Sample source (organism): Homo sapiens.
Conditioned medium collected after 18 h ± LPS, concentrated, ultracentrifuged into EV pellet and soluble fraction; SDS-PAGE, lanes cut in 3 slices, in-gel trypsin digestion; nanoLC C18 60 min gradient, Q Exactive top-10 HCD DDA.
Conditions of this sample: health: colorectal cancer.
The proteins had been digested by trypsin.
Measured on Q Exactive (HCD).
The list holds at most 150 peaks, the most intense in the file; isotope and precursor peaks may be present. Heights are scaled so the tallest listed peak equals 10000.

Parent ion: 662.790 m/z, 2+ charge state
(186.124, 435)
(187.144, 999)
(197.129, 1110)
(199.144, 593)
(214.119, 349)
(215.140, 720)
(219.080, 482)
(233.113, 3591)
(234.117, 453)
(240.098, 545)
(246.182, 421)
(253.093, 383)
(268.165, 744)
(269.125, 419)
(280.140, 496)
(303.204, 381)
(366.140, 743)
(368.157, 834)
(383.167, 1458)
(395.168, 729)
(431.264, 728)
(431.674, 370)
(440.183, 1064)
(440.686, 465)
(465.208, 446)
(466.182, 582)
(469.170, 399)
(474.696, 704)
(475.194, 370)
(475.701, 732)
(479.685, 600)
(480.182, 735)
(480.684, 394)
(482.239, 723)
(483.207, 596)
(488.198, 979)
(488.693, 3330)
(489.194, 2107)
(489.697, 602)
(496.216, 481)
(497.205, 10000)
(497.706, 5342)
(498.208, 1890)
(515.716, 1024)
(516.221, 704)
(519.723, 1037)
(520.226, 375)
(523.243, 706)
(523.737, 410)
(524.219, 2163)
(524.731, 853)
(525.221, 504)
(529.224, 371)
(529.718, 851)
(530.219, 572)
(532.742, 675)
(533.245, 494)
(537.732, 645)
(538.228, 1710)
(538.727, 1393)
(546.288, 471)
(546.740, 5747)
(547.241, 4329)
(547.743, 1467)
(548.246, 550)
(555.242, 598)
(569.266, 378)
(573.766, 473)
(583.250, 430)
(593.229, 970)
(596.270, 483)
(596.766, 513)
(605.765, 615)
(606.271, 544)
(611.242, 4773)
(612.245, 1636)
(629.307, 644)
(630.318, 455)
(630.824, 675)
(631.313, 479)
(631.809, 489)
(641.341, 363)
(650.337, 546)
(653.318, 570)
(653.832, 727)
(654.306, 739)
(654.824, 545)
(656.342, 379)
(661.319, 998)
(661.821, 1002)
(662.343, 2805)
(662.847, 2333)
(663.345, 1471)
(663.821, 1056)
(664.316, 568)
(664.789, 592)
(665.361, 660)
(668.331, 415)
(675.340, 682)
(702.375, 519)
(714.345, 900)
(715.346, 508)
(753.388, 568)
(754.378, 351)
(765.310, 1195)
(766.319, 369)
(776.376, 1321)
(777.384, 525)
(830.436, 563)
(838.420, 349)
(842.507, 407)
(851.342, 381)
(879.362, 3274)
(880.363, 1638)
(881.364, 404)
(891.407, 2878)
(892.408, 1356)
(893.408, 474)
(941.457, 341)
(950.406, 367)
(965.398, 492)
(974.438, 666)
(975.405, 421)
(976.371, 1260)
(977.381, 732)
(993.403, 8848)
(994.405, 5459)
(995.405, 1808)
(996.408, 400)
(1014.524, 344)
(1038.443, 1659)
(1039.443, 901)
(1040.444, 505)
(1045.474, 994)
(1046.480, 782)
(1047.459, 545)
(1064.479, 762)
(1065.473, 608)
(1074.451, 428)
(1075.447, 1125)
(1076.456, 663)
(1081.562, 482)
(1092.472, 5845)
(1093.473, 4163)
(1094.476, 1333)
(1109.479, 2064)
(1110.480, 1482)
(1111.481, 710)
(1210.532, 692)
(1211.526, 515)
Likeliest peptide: AAHDESPGNNVVD
Match confidence: 99%
Other candidates: -
Modified residues: none; Share of listed intensity explained: 59%; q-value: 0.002; Protein match: Ras-related protein Rab-11B (RAB11B, Q15907); Location: 185-197; Peptide ends: one end was not made by the enzyme
Ions assigned: b_10^2 = 497.205; b_10 = 993.403; b_11 = 1092.472; b_11^2 = 546.740; b_10 M+1 = 994.405; b_10^2 M+1 = 497.706; b_6 = 611.242; b_11^2 M+1 = 547.241; b_11 M+1 = 1093.473; y_2 = 233.113; b_10-NH3^2 = 488.693; b_9 = 879.362; b_10-NH3^2 M+1 = 489.194; b_10^2 M+2 = 498.208; b_10 M+2 = 995.405; b_11-NH3^2 = 538.228; b_9 M+1 = 880.363; b_6 M+1 = 612.245; b_11^2 M+2 = 547.743; b_8^2 = 383.167; b_11-NH3^2 M+1 = 538.727; b_11 M+2 = 1094.476; b_10-NH3 = 976.371; b_8 = 765.310; b_11-NH3 = 1075.447; b_9^2 = 440.183; b_10-H2O^2 = 488.198; b_6-H2O = 593.229; y_7 = 714.345; a_11 = 1064.479; b_10-NH3 M+1 = 977.381; b_4 = 395.168; int(PGNNV) = 482.239; b_11-NH3 M+1 = 1076.456; b_11-H2O^2 = 537.732; b_10-NH3^2 M+2 = 489.697; int(VV) = 199.144; b_11^2 M+3 = 548.246; y_7 M+1 = 715.346; b_3 = 280.140; b_12^2 = 596.270; b_9^2 M+1 = 440.686; y_2 M+1 = 234.117; int(NV-CO) = 186.124; a_6 = 583.250; b_11-H2O = 1074.451; int(PGN) = 269.125; b_9 M+2 = 881.364; b_10 M+3 = 996.408; int(HDES) = 469.170; int(HD) = 253.093; b_9-NH3^2 = 431.674; b_8 M+1 = 766.319; int(NV) = 214.119